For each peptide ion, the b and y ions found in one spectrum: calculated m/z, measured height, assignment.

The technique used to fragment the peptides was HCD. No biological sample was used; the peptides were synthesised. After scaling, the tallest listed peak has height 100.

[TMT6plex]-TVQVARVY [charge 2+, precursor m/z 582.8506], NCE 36
182.0812 = 36 y1,
281.1496 = 27 y2,
331.2179 = 35 b1,
430.2863 = 34 b2,
437.2507 = 5 y3,
442.7794 = 100 b6++,
492.3136 = 15 b7++,
508.2878 = 15 y4,
558.3448 = 100 b3,
607.3562 = 12 y5,
657.4133 = 74 b4,
728.4504 = 49 b5,
735.4148 = 34 y6,
834.4832 = 51 y7

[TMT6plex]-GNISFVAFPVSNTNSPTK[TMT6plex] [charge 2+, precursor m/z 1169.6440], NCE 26
376.2757 = 14 y1,
401.2346 = 6 b2,
514.3187 = 22 b3,
574.3762 = 39 y3,
601.3507 = 17 b4,
637.3511 = 3 y10++,
661.4082 = 15 y4,
748.4191 = 23 b5,
775.4511 = 8 y5,
847.4875 = 59 b6,
876.4988 = 6 y6,
918.5247 = 54 b7,
990.5417 = 6 y7,
1065.5930 = 100 b8,
1077.5737 = 16 y8,
1162.6458 = 5 b9,
1261.7142 = 9 b10,
1273.6949 = 71 y10,
1420.7633 = 14 y11,
1491.8004 = 14 y12,
1764.9119 = 4 b15

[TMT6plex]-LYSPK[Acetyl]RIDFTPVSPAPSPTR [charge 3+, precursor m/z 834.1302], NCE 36
175.1190 = 27 y1,
343.2543 = 40 b1,
373.2194 = 12 y3,
430.7576 = 4 b5++,
506.3176 = 21 b2,
508.8082 = 15 b6++,
557.3042 = 19 y5,
565.3502 = 6 b7++,
593.3496 = 36 b3,
622.8636 = 100 b8++,
696.3979 = 4 b9++,
725.3940 = 39 y7,
746.9217 = 22 b10++,
812.4261 = 24 y8,
844.9823 = 16 b12++,
860.5079 = 13 b5,
888.4983 = 20 b13++,
911.4945 = 9 y9,
972.5433 = 15 b15++,
998.0366 = 6 y18++,
1008.5472 = 52 y10,
1064.5857 = 7 b17++,
1079.5682 = 19 y19++,
1109.5950 = 14 y11,
1163.6359 = 9 b19++,
1256.6633 = 42 y12,
1371.6903 = 9 y13,
1484.7744 = 7 y14

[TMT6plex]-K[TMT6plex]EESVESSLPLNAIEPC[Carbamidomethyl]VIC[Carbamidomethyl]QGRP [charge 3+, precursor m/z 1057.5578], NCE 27
329.1932 = 10 y3,
516.3105 = 6 b5++,
543.7628 = 20 y9++,
580.8318 = 7 b6++,
608.2841 = 5 y10++,
617.2824 = 13 y5,
624.3478 = 7 b7++,
667.8638 = 46 b8++,
724.4059 = 100 b9++,
730.3665 = 13 y6,
772.9323 = 7 b10++,
829.4743 = 24 b11++,
862.4346 = 35 y15++,
886.4957 = 35 b12++,
922.0143 = 81 b13++,
978.5563 = 42 b14++,
1043.0776 = 57 b15++,
1086.5183 = 75 y9,
1215.5609 = 43 y10,
1328.6449 = 20 y11,
1334.7203 = 9 b8,
1447.8044 = 30 b9,
1513.7250 = 8 y13,
1723.8618 = 9 y15

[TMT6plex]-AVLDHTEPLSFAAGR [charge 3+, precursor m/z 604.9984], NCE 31
175.1190 = 8 y1,
232.1404 = 2 y2,
301.2073 = 4 b1,
303.1775 = 4 y3,
374.2146 = 15 y4,
383.2265 = 69 b5++,
400.2757 = 10 b2,
409.7296 = 19 y8++,
433.7503 = 49 b6++,
498.2716 = 46 b7++,
513.3598 = 9 b3,
521.2831 = 11 y5,
524.7747 = 2 y10++,
546.7980 = 6 b8++,
603.3400 = 3 b9++,
608.3151 = 36 y6,
628.3867 = 81 b4,
646.8560 = 2 b10++,
721.3992 = 12 y7,
765.4457 = 8 b5,
818.4519 = 100 y8,
819.9381 = 1 b14++,
866.4933 = 2 b6,
947.4945 = 17 y9,
995.5359 = 4 b7,
1048.5422 = 11 y10

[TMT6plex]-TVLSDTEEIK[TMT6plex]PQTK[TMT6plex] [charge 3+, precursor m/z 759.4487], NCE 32
331.2179 = 18 b1,
351.7210 = 3 y4++,
376.2757 = 10 y1,
430.2863 = 18 b2,
477.3234 = 11 y2,
530.3500 = 21 y5++,
543.3704 = 15 b3,
586.8920 = 22 y6++,
605.3820 = 4 y3,
630.4024 = 5 b4,
651.4133 = 14 y7++,
702.4348 = 100 y4,
715.9346 = 4 y8++,
745.4293 = 35 b5,
766.4584 = 42 y9++,
787.9557 = 93 b10++,
823.9719 = 6 y10++,
836.4821 = 2 b11++,
846.4770 = 4 b6,
867.4879 = 20 y11++,
900.5114 = 6 b12++,
924.0300 = 20 y12++,
951.0352 = 4 b13++,
973.5641 = 16 y13++,
975.5196 = 11 b7,
1104.5623 = 19 b8,
1172.7767 = 2 y6,
1217.6462 = 9 b9,
1301.8193 = 1 y7,
1574.9042 = 2 b10

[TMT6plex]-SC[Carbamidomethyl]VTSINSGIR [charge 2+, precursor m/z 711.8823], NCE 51
175.1190 = 100 y1,
288.2030 = 6 y2,
317.2022 = 53 b1,
345.2245 = 7 y3,
432.2565 = 8 y4,
477.2329 = 85 b2,
546.2994 = 7 y5,
576.3013 = 33 b3,
677.3490 = 31 b4,
764.3810 = 24 b5,
847.4632 = 3 y8,
946.5316 = 3 y9

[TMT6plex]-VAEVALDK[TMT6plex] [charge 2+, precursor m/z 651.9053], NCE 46
329.2386 = 60 b1,
376.2757 = 64 y1,
400.2757 = 47 b2,
491.3027 = 16 y2,
529.3184 = 100 b3,
604.3867 = 10 y3,
628.3867 = 35 b4,
675.4238 = 13 y4,
699.4238 = 22 b5,
774.4922 = 5 y5,
812.5079 = 3 b6,
903.5349 = 2 y6,
927.5349 = 4 b7,
974.5720 = 5 y7

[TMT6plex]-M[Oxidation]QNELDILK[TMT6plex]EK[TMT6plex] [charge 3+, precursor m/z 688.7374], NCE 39
376.2757 = 52 y1,
377.2056 = 10 b1,
431.7917 = 18 y3++,
488.3338 = 20 y4++,
505.3183 = 29 y2,
544.8758 = 100 y5++,
602.3893 = 9 y6++,
619.3071 = 2 b3,
658.9313 = 12 y7++,
723.4526 = 4 y8++,
780.4741 = 7 y9++,
844.5034 = 10 y10++,
862.5762 = 11 y3,
975.6603 = 7 y4,
976.4607 = 4 b6,
1088.7444 = 3 y5,
1203.7712 = 3 y6

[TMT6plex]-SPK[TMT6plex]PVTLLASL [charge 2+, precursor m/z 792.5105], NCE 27
219.1339 = 3 y2,
290.1711 = 1 y3,
317.2022 = 7 b1,
403.2551 = 1 y4,
484.3207 = 4 b5++,
534.8445 = 7 b6++,
591.3865 = 25 b7++,
617.3868 = 1 y6,
634.4130 = 2 y10++,
647.9286 = 65 b8++,
683.4471 = 100 b9++,
726.9631 = 60 b10++,
771.5129 = 4 b3,
813.5081 = 2 y8,
967.6341 = 1 b5,
1181.7659 = 2 b7,
1267.8187 = 2 y10,
1294.8499 = 1 b8